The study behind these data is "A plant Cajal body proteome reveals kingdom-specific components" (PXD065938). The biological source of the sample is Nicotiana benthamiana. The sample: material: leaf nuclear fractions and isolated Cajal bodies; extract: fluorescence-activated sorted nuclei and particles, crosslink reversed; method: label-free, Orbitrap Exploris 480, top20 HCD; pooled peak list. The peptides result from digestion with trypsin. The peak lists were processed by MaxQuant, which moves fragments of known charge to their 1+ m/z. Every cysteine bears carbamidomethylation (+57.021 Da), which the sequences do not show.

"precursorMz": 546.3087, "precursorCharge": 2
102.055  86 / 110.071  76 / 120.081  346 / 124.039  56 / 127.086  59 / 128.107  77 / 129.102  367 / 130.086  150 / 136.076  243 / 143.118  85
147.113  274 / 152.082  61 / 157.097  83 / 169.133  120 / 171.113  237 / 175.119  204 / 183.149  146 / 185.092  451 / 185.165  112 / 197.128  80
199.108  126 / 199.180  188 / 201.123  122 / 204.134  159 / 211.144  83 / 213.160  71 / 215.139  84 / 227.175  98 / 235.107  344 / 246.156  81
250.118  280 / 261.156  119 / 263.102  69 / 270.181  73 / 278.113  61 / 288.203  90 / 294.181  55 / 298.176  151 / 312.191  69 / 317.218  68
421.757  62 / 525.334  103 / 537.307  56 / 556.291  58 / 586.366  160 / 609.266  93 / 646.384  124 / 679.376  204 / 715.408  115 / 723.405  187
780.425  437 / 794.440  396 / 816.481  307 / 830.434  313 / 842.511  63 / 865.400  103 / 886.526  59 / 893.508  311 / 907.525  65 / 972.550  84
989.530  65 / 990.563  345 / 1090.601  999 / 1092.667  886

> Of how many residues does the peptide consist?
The peptide is 10 residues long.

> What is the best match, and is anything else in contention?
TPLTSQFLGK (confident)

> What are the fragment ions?
147.11 y1
204.13 y2
317.22 y3
679.38 y6
780.43 y7
893.51 y8
990.56 y9
199.11 b2
312.19 b3
129.10 y1-H2O
130.09 y1-NH3
972.55 y9-H2O
294.18 b3-H2O
171.11 a2
537.31 prec-H2O^2
120.08 imm. F

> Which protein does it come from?
DNA helicase (LOC104212125, A0A1U7UZN6, Nicotiana sylvestris), residues 2022 to 2031; the same sequence is also encoded elsewhere (other genes: 1).